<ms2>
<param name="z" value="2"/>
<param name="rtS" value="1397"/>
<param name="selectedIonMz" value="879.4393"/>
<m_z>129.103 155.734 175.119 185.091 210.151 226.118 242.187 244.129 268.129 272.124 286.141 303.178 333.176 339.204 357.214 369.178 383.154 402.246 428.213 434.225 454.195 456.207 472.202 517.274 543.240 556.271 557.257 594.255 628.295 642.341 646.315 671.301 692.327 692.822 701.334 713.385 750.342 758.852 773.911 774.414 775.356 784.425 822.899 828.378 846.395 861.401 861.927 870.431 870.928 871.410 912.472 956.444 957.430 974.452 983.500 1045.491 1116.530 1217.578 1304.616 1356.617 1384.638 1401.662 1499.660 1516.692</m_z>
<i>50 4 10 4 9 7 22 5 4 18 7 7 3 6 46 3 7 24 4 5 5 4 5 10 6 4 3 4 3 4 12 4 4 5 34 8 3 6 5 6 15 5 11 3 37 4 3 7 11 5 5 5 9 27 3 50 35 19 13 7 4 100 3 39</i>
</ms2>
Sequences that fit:
1. LKDPSTAAQAEEDVQR (99%)
PTMs: none | Chemical formula: C72H120N22O29 | Monoisotopic mass: 1756.8592 Da | Mass error: +2.8 ppm | Explained intensity: 80% | Backbone bonds with an ion: 15 of 15 | From protein: Lysine decarboxylase family protein (TGGT1_236570, S7W5X6) | Observed mass: 1756.864 Da | Order taken from the database: none
Explained peaks: 175.119 y1; 185.091 PS internal; 242.187 b2; 244.129 KD internal; 268.129 PST-H2O internal; 286.141 PST internal; 303.178 y2; 339.204 b3-H2O; 357.214 b3; 402.246 y3; 428.213 KDPS internal; 472.202 EDVQ internal; 517.274 y4; 556.271 PSTAAQ internal; 642.341 b6; 646.315 y5; 692.327 y13-H2O 2+; 692.822 y13-NH3 2+; 701.334 y13 2+; 713.385 b7; 750.342 y14-NH3 2+; 758.852 y14 2+; 775.356 y6; 784.425 b8; 822.899 y15 2+; 828.378 y7-H2O; 846.395 y7; 870.431 prec-H2O 2+; 870.928 prec-NH3 2+; 912.472 b9; 956.444 y8-H2O; 957.430 y8-NH3; 974.452 y8; 1045.491 y9; 1116.530 y10; 1217.578 y11; 1304.616 y12; 1356.617 b13; 1384.638 y13-NH3; 1401.662 y13; 1499.660 y14-NH3; 1516.692 y14

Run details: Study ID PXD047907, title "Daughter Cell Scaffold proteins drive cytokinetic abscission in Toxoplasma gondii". In terms of species, the sample is from Toxoplasma gondii GT1. Recorded for this sample: material: tachyzoites. Proteins were cut into peptides with trypsin. Spectra from Q Exactive.